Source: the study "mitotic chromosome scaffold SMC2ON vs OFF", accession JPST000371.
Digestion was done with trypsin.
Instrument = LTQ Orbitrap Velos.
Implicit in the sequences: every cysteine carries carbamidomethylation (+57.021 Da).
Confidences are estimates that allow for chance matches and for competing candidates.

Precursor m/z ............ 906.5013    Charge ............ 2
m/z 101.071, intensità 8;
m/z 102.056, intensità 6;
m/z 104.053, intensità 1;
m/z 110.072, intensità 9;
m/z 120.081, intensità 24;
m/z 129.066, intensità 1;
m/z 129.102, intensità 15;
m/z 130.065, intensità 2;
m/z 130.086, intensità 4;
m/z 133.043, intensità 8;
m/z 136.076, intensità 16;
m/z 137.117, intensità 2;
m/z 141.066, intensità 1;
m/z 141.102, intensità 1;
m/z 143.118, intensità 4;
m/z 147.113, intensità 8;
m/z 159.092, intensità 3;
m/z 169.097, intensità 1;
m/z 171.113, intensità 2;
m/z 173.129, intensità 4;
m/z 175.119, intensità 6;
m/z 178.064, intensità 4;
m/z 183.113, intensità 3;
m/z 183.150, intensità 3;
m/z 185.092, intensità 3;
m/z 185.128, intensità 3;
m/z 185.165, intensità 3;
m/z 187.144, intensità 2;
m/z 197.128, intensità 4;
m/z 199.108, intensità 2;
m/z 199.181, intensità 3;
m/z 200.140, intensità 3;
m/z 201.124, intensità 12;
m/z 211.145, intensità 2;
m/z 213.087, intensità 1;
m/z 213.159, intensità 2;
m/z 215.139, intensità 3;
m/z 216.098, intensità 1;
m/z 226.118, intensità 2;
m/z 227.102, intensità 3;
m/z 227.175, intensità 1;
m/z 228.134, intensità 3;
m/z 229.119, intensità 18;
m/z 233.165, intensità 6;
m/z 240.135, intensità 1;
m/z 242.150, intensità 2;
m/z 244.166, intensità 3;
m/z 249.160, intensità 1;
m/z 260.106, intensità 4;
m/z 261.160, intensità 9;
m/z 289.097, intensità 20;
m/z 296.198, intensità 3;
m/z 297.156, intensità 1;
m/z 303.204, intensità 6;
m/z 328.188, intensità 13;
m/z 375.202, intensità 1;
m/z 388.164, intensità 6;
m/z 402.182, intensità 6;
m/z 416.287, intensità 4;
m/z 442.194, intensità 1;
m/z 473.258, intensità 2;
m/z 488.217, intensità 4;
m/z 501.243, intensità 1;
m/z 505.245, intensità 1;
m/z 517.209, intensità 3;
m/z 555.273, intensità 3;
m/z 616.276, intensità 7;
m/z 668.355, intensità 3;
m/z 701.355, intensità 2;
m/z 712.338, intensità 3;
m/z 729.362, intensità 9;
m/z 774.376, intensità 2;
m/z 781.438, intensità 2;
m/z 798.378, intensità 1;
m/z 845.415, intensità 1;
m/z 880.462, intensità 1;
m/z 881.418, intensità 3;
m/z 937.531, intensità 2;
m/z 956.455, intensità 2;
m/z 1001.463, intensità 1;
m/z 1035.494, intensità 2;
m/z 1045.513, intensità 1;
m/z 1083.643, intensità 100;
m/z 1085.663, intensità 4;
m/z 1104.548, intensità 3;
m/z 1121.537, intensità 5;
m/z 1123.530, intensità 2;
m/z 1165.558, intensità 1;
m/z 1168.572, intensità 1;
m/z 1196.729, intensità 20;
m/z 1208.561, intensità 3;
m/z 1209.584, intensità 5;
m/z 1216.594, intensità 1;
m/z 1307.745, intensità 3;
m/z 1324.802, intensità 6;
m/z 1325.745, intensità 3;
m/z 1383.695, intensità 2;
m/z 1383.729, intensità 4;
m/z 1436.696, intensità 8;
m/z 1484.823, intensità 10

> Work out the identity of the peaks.
y1 at 147.113 | y3 at 303.204 | y4 at 416.287 | y10 at 1083.643 | y11 at 1196.729 | y13 at 1484.823 | b2 at 229.119 | b3 at 328.188 | b4 at 488.217 | b5 at 616.276 | b6 at 729.362 | y1-H2O at 129.102 | y1-NH3 at 130.086 | b6-NH3 at 712.338 | a2 at 201.124 | int. LG-CO at 143.118 | int. LG at 171.113 | int. LP-CO at 183.150 | int. PS at 185.092 | int. LV-CO at 185.165 | int. LL-CO at 199.181 | int. LP at 211.145 | int. LV at 213.159 | int. LL at 227.175 | int. QL at 242.150 | int. VC at 260.106 | int. CQ at 289.097 | int. VCQ at 388.164 | int. CQL at 402.182 | int. PSEQ at 442.194 | Q immonium at 101.071 | E immonium at 102.056 | C(cam) immonium at 133.043

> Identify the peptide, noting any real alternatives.
DLVCQLPSEQLLLGVK
Certainty: 0.99

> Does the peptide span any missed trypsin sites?
No missed sites.